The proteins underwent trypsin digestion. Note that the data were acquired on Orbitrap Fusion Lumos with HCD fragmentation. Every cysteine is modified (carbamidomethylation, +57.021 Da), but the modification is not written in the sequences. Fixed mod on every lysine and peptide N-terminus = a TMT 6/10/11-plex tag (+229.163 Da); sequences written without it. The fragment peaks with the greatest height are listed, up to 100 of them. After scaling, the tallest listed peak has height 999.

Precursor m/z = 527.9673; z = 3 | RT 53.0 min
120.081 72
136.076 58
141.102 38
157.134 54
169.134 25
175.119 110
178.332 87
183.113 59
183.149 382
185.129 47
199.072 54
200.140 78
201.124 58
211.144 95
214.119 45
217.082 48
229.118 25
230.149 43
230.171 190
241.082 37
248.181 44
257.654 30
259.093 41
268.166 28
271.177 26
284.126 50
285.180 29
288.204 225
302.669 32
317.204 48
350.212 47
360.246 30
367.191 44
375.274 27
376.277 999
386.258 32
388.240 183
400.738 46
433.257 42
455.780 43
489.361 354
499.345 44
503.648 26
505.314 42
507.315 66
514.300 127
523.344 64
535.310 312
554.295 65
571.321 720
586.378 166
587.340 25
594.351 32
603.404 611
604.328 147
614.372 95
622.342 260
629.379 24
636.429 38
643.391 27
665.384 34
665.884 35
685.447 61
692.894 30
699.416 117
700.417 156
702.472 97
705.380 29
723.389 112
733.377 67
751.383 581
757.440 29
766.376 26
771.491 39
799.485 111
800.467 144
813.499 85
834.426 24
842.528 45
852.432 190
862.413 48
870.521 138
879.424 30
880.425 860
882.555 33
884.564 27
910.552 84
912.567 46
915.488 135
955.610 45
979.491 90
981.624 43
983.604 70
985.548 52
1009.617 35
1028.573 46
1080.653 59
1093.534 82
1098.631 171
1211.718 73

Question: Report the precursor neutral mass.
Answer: 1580.880 Da, from (m/z − 1.00728) × 3.

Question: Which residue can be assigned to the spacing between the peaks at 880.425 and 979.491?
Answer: The peaks are 99.066 apart, matching valine (V) with residue mass 99.068.

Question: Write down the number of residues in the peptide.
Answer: Residue count: 10.

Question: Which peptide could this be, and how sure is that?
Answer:
1. SAFSEEVNIK: very strong

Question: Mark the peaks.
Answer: 376.277 is y1, 489.361 is y2, 603.404 is y3, 702.472 is y4, 317.204 is b1, 388.240 is b2, 535.310 is b3, 622.342 is b4, 751.383 is b5, 880.425 is b6, 979.491 is b7, 1093.534 is b8, 586.378 is y3-NH3, 685.447 is y4-NH3, 813.499 is y5-H2O, 604.328 is b4-H2O, 733.377 is b5-H2O, 862.413 is b6-H2O, 360.246 is a2, 507.315 is a3, 723.389 is a5, 852.432 is a6, 199.072 is internal SE-H2O, 201.124 is internal EV-CO, 214.119 is internal VN, 217.082 is internal SE, 229.118 is internal EV, 241.082 is internal EE-H2O, 259.093 is internal EE, 120.081 is imm. F, 230.171 is tag ion

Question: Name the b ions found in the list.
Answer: b1, b2, b3, b4, b5, b6, b7 and b8.

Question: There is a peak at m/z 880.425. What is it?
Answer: mz=880.425; ion=b6; description=the first 6 residues (SAFSEE), charge 1+